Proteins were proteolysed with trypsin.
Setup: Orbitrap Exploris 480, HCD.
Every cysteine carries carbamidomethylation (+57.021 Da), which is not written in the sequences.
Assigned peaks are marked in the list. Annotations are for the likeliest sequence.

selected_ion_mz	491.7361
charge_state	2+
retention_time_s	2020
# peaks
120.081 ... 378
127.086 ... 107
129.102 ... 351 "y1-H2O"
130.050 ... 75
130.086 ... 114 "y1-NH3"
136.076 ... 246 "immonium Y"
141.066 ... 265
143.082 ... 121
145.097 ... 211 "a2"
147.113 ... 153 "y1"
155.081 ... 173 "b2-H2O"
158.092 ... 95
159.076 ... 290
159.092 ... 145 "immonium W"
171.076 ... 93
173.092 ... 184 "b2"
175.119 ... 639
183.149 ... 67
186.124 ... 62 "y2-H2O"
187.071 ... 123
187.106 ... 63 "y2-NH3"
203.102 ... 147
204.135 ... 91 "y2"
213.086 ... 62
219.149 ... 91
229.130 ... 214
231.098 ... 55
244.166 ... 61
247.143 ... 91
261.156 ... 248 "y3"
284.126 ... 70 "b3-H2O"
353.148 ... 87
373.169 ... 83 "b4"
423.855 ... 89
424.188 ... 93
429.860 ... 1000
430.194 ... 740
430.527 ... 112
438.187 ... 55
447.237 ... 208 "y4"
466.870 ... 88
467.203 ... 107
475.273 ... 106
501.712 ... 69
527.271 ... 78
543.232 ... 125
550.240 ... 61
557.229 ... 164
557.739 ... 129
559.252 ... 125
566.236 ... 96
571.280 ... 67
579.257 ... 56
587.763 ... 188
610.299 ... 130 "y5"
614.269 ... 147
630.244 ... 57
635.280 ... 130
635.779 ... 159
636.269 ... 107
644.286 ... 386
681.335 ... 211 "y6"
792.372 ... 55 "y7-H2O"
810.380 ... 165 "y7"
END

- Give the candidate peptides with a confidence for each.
  ATEAYWGGK (prob. 99%)